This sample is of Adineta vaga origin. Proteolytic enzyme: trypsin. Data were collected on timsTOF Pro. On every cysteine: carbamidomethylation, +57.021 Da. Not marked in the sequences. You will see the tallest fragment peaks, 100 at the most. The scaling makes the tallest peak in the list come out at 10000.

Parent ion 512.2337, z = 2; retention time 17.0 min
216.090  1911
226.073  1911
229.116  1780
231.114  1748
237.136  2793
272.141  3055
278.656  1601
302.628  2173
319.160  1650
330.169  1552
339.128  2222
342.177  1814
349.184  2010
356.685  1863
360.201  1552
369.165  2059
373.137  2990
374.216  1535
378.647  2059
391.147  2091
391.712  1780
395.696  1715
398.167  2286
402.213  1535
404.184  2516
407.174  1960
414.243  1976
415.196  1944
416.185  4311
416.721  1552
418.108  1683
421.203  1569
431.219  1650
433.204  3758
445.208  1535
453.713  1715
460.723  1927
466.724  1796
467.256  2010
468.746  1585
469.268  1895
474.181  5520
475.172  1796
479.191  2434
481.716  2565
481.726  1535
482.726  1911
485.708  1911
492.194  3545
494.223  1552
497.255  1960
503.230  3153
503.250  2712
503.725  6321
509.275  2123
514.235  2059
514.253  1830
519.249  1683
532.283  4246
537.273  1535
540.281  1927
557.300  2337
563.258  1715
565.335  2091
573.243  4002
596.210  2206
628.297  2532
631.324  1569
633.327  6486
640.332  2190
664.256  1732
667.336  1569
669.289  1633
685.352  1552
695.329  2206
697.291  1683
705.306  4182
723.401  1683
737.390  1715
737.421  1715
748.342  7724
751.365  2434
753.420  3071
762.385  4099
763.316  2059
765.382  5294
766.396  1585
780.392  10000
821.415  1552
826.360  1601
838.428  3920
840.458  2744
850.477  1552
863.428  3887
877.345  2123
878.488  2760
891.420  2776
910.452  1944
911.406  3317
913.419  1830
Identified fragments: y3+ +GDK at 319.160, y4+ +N at 433.204, y6+ +TV at 633.327, y7+ +F at 780.392, y8+ +T[-18.0106] at 863.428, b3+ +CT[-18.0106]F at 391.147, b4+ +T at 492.194, b6+ +VN at 705.306, b8+ +GD at 877.345, y4-H2O+ at 415.196, y4-NH3+ at 416.185, y5-H2O+ at 514.253, y7-H2O+ at 762.385, b3-H2O+ at 373.137, b4-H2O+ at 474.181, b5-H2O+ at 573.243, p-H2O++ at 503.230, p-NH3++ at 503.725
Putative IDs: {"CT[-18.0106]FTVNGDK": "90%"}
Modifications: dehydration on T2
Theoretical neutral mass: 1022.4491 Da